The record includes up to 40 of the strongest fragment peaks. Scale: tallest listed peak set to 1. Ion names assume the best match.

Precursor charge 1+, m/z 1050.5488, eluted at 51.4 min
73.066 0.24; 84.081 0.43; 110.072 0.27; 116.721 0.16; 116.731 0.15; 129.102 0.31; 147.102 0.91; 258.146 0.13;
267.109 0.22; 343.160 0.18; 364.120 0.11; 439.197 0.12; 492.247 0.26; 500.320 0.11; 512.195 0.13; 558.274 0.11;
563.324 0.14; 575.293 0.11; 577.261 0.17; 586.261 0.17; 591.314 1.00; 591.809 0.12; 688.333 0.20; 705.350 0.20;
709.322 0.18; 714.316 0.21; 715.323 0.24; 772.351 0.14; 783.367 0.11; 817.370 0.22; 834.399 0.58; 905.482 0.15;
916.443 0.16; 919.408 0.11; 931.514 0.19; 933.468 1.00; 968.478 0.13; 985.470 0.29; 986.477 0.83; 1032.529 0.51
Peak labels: 84.081 = immonium K-NH3 | 258.146 = b2 | 343.160 = internal VNE | 492.247 = b4 | 591.314 = b5 | 688.333 = b6-NH3 | 705.350 = b6 | 817.370 = b7-NH3 | 834.399 = b7 | 916.443 = b8-NH3 | 933.468 = b8 | 1032.529 = p-H2O
Possible identities:
- KEYAVNEVV [0.99]
Formula: C47H75N11O16 | Error: +2.1 ppm | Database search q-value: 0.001 | Observed mass: 1049.542 Da | Stretches of unproven order: K1-E2, Y3-A4
Another precursor seems to contribute: HETAFQGM[+15.9949]L/1 at m/z 1049.47, with 267.109 = b2 | 439.197 = b4 | 586.261 = b5 | 714.316 = b6 | 783.367 = y7

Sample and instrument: The analysed material came from Homo sapiens. These are peptides measured without any protease digest. Fragmentation: HCD; instrument: Q Exactive.